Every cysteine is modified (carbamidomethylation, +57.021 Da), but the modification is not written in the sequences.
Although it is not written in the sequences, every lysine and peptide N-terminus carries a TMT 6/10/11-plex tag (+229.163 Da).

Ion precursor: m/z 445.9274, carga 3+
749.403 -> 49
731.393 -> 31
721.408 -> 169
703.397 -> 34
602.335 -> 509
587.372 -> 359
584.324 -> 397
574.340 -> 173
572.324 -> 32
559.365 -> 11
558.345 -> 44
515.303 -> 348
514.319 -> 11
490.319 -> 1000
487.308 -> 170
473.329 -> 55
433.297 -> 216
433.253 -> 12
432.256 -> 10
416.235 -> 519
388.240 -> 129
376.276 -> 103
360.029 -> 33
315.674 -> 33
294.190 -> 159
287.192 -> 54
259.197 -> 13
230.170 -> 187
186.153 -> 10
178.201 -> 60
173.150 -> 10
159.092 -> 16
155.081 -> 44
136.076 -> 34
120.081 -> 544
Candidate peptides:
1) GEVSFPGGK: firm
Calculated mass: 1334.7600 Da; Backbone bonds with an ion: 8 of 8; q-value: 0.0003; Protein: Mitochondrial coenzyme A diphosphatase NUDT8 (Nudt8, Q9CR24); Residues: 62-70; Taxon: Mus musculus; Neutral mass: 1334.760 Da
Marked peaks: 376.276 y1 | 433.297 y2 | 490.319 y3 | 587.372 y4 | 294.190 y4++ | 287.192 b1 | 416.235 b2 | 515.303 b3 | 602.335 b4 | 749.403 b5 | 584.324 b4-H2O | 731.393 b5-H2O | 259.197 a1 | 388.240 a2 | 487.308 a3 | 574.340 a4 | 721.408 a5 | 155.081 int. PG | 120.081 F immonium | 230.170 tag ion

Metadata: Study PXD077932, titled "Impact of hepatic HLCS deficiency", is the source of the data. Taxon: Mus musculus. Conditions of this sample: run type: fraction series; material: liver; genotype: Hlcs floxed; time: 24 h fasted; tmt mix: eGFP-injected control and iCre-injected Hlcs liver knockout; fraction: 4. The peptides result from digestion with trypsin. Which instrument and fragmentation? Orbitrap Fusion Lumos and HCD.